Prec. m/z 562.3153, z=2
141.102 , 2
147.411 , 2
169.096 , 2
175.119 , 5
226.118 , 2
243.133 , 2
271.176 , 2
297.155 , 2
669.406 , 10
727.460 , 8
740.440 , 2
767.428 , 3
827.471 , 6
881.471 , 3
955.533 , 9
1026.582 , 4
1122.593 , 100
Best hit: PAGASAPAAAALR (99%)
Molecular formula: C48H82N16O15
Mass error: +1.3 ppm
Share of listed intensity explained: 30%
Bonds covered: 7 of 12
Protein match: Mediator of RNA polymerase II transcription subunit 14 (LOC113492725, A0A7E5VD27)
Taxon: Trichoplusia ni
Residues the ladder does not order: P7-L12
Annotated peaks: {"669.406": "y7", "955.533": "y11", "827.471": "y9", "175.119": "y1", "1026.582": "y12", "881.471": "y10-NH3", "740.440": "y8", "141.102": "a2", "169.096": "b2", "226.118": "b3", "297.155": "b4", "271.176": "y2-NH3"}

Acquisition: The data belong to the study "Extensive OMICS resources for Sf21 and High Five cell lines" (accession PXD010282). Species in the dataset: Spodoptera frugiperda and Trichoplusia ni. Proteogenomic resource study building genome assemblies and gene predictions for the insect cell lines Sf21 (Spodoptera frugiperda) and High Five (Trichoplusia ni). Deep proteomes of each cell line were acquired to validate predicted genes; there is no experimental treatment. Experimental condition: strain: High Five; material: cells; extract: tryptic peptides, high pH reversed-phase prefractionated; method: MaxQuant Andromeda peak list, HCD FTMS. Digestion of the proteins employed trypsin. Fragment m/z values are singly charged equivalents where a charge could be assigned, and as recorded otherwise.